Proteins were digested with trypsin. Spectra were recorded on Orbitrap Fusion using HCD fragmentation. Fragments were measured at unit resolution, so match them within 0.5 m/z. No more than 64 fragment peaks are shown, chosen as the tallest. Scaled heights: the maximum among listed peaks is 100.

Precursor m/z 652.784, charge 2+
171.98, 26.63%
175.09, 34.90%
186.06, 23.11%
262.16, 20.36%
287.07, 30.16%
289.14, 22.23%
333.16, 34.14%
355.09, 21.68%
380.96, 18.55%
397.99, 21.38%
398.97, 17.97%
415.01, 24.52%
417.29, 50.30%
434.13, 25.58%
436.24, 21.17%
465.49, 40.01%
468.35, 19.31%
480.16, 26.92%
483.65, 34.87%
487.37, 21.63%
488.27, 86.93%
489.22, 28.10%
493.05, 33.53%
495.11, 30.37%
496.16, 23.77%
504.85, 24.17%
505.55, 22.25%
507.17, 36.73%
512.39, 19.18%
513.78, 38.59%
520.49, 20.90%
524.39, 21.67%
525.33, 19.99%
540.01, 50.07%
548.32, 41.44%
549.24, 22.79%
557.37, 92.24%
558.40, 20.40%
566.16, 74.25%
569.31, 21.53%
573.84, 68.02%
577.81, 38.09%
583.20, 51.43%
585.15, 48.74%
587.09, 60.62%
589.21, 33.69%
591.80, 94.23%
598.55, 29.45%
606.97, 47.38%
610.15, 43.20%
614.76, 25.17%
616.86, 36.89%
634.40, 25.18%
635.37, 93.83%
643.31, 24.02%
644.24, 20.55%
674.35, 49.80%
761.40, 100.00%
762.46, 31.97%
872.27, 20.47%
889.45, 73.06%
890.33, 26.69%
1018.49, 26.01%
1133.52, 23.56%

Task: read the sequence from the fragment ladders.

The neutral mass calculated from the precursor m/z 652.784 and charge 2+ is 1303.553 Da.

y ladder as read from the C-terminus, with water plus a proton (19.018) as the base:
y1 175.09: +156.07 = R
y2 289.14: +114.05 = N
y3 417.29: +128.15 = K/Q
y4 488.27: +70.98 = A
y5 674.35: +186.08 = W
y6 761.40: +87.05 = S
y7 889.45: +128.05 = K/Q
y8 1018.49: +129.04 = E
y9 1133.52: +115.03 = D
From the end of the y ladder to the whole peptide (MH+): 171.04 = tentatively G + N, order unknown

b series, reading in from the N-terminus, initial value a proton (1.007):
b2 171.98: +170.97 = tentatively G + N, order unknown
b3 287.07: +115.09 = D

Putting the steps together: [170.97]DE(K/Q)SWA(K/Q)NR. This is not a full sequence.

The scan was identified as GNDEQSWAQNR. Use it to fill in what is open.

Gap 170.97 -> GN (171.064)
Its calculated mass is 1303.554 Da, and the precursor gives 1303.553.

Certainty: near certain, 99%
Ions assigned: 171.98 (b2), 175.09 (y1), 287.07 (b3), 289.14 (y2), 417.29 (y3), 488.27 (y4), 489.22 (y4 13C), 674.35 (y5), 761.40 (y6), 762.46 (y6 13C), 889.45 (y7), 890.33 (y7 13C), 1018.49 (y8), 1133.52 (y9)